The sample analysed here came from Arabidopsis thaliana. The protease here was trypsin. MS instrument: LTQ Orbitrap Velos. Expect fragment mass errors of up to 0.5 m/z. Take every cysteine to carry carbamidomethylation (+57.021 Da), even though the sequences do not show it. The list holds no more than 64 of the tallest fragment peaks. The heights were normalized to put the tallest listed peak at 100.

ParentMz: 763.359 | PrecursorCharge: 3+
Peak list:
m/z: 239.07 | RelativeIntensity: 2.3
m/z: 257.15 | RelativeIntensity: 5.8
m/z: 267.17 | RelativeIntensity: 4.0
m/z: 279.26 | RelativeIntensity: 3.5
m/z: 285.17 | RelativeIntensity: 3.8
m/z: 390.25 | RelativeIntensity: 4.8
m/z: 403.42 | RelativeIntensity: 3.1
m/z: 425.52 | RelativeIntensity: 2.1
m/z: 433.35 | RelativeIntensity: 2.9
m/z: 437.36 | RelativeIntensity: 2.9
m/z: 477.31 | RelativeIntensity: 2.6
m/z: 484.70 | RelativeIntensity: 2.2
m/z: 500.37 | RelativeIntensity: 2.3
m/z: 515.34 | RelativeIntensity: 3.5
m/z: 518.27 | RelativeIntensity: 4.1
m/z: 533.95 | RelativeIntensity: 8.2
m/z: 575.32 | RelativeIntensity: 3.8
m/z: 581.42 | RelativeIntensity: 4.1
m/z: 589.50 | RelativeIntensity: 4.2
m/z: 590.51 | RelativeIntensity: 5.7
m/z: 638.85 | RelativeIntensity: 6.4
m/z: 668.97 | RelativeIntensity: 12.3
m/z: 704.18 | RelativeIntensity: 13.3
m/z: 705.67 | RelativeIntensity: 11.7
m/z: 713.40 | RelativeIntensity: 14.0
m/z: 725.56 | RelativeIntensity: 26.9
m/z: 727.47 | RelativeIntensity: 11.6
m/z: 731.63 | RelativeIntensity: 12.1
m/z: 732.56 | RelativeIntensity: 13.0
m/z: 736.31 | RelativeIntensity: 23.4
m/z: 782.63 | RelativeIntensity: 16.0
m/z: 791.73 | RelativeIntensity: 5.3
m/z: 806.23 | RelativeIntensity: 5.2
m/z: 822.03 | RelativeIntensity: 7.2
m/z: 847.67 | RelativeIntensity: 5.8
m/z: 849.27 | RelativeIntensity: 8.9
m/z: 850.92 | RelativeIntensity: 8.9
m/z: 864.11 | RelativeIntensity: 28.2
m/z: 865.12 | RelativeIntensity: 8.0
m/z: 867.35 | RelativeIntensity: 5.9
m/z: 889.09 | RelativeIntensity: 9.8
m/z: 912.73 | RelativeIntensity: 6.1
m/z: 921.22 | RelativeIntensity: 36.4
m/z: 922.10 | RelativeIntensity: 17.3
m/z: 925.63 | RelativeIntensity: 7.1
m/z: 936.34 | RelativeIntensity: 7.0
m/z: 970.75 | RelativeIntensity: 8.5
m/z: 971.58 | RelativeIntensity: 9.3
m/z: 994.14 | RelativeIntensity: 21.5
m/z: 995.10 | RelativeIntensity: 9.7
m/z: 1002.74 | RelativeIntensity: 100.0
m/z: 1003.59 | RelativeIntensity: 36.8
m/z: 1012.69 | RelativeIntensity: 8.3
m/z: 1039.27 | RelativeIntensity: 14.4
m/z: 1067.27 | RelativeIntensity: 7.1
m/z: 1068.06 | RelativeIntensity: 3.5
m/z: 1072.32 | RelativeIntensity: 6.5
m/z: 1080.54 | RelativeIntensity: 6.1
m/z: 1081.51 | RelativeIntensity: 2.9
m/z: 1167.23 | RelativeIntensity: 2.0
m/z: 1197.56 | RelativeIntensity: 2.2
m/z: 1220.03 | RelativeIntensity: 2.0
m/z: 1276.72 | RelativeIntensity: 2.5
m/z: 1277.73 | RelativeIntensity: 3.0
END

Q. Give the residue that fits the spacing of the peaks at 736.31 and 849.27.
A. Peak-to-peak difference 112.96; matches leucine or isoleucine (L/I), residue mass 113.08.

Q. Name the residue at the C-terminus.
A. K, that is, lysine.

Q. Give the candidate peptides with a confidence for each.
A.
#1 [Acetyl]-LEYNYNSHNVYIM[Oxidation]ADKQK (85%)

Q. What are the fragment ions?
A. y3 (403.42), y4 (518.27), y6 (736.31), y7 (849.27), y7++ (425.52), y8 (1012.69), y13++ (782.63), y14++ (864.11), y15++ (921.22), y16++ (1002.74), y16+++ (668.97), y17++ (1067.27), b2 (285.17), b10 (1276.72), b10++ (638.85), y4-H2O (500.37), b2-H2O (267.17), y12++ or b5 (725.56)

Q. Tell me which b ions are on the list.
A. b2 and b10.